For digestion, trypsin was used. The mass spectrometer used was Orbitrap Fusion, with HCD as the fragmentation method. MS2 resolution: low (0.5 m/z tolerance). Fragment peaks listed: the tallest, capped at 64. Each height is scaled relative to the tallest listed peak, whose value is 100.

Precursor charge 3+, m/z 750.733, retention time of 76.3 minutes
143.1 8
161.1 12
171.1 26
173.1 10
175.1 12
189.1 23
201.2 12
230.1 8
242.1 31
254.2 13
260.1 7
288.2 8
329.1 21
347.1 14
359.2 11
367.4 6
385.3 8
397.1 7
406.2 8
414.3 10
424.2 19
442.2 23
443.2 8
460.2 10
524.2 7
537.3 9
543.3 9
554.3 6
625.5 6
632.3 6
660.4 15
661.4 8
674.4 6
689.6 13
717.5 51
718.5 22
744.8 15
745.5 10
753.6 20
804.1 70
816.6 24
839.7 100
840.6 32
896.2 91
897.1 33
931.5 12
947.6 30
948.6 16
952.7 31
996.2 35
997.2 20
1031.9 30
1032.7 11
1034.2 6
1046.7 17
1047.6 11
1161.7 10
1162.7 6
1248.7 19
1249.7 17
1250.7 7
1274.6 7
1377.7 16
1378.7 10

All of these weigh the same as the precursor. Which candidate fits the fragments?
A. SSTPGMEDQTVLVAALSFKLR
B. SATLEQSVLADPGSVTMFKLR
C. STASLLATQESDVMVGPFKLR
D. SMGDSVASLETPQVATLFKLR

Candidate C: STASLLATQESDVMVGPFKLR.

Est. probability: 99%
Explained peaks:
| m/z | ion |
|---|---|
| 161.1 | a2 |
| 171.1 | b2-H2O |
| 175.1 | y1 |
| 189.1 | b2 |
| 242.1 | b3-H2O |
| 260.1 | b3 |
| 288.2 | y2 |
| 329.1 | b4-H2O |
| 347.1 | b4 |
| 359.2 | y6^2 |
| 442.2 | b5-H2O |
| 443.2 | b5-H2O 13C |
| 460.2 | b5 or y12^3 |
| 524.2 | y9^2 |
| 660.4 | y5 |
| 661.4 | y5 13C |
| 689.6 | y12^2 |
| 717.5 | y6 |
| 718.5 | y6 13C |
| 753.6 | y13^2 |
| 804.1 | y14^2 |
| 816.6 | y7 |
| 839.7 | y15^2 |
| 896.2 | y16^2 |
| 947.6 | y8 |
| 948.6 | y8 13C |
| 952.7 | y17^2 |
| 996.2 | y18^2 |
| 1031.9 | y19^2 |
| 1046.7 | y9 |
| 1047.6 | y9 13C |
| 1161.7 | y10 |
| 1162.7 | y10 13C |
| 1248.7 | y11 |
| 1249.7 | y11 13C |
| 1377.7 | y12 |
| 1378.7 | y12 13C |